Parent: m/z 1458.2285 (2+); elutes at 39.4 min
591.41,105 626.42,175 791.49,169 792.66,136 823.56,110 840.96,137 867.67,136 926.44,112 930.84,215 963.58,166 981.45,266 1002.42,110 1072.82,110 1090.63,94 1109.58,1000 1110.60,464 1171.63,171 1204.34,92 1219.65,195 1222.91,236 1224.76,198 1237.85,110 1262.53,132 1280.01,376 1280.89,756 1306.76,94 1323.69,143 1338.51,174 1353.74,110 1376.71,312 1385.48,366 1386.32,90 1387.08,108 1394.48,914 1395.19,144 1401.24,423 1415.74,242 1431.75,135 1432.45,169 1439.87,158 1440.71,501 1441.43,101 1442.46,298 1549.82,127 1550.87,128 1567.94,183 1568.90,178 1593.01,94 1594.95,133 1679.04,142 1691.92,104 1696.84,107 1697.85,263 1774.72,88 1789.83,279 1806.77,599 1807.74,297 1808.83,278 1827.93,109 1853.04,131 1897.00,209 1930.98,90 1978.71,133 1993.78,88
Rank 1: KLNFNSEGEAEELMVDNWRPAQPLK
Estimated confidence: 90%
Modified residues: none; Elemental formula: C128H199N35O41S; Precursor mass error: +4.8 ppm; Intensity explained: 46%; Source protein: Carbonic anhydrase 2 (Ca2, P27139); Protein positions: 227-251; Taxon: Rattus norvegicus; Neutral mass: 2914.442 Da; Stretches of unproven order: L2-N3, F4-E9, L13-M14, N17-K25
Labelled peaks:
791.49 → y7-H2O+
1002.42 → b9-NH3+
1090.63 → b10+
1109.58 → y9+
1110.60 → y9+ isotope
1219.65 → b11+
1224.76 → y10+
1280.89 → y22++
1306.76 → y11-NH3+
1323.69 → y11+
1385.48 → b24++ or y24-H2O++
1394.48 → y24++
1567.94 → y13+
1568.90 → y13+ isotope
1691.92 → b15+
1696.84 → y14+
1789.83 → b16-NH3+
1806.77 → b16+
1807.74 → b16+ isotope
1897.00 → y16+

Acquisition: organism=Rattus norvegicus. Sample conditions: strain: Brown Norway; material: retina. Protein digestion was performed with trypsin. Instrument used: LTQ Orbitrap Velos. Fragments were measured at unit resolution, so match them within 0.5 m/z.